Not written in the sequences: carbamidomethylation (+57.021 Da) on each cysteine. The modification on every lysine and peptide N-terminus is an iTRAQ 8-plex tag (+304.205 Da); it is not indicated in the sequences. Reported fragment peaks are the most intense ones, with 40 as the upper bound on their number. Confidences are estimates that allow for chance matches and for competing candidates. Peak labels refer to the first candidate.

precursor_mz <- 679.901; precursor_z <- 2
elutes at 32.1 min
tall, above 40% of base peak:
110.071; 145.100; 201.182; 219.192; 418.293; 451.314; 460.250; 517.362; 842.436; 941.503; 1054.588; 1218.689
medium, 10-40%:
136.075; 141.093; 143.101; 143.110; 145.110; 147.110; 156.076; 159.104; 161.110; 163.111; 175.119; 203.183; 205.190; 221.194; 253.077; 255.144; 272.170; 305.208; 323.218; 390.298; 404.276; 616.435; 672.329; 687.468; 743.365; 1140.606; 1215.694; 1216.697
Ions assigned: 175.119 [y1]; 255.144 [y2-NH3]; 272.170 [y2]; 390.298 [a1]; 418.293 [b1]; 460.250 [y4]; 517.362 [b2]; 616.435 [b3]; 672.329 [y6]; 687.468 [b4]; 743.365 [y7]; 842.436 [y8]; 941.503 [y9]
Rank 1: LVVAPDTSPR [confident]
Theoretical neutral mass: 1357.7872 Da; Intensity explained: 38%; Backbone bonds with an ion: 7 of 9; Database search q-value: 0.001; Source protein: S-formylglutathione hydrolase (C7M84_002158, A0A3R7QHJ7); Termini: one end was not made by the enzyme; Residues the ladder does not order: P5-D6, T7-S8

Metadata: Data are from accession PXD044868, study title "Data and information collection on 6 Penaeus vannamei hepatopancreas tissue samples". Taxonomy: Penaeus vannamei. Experimental condition: material: hepatopancreas; treatment: white spot syndrome virus infection; time: 12 h post infection. The digestion used trypsin. The peptides were measured on Q Exactive HF.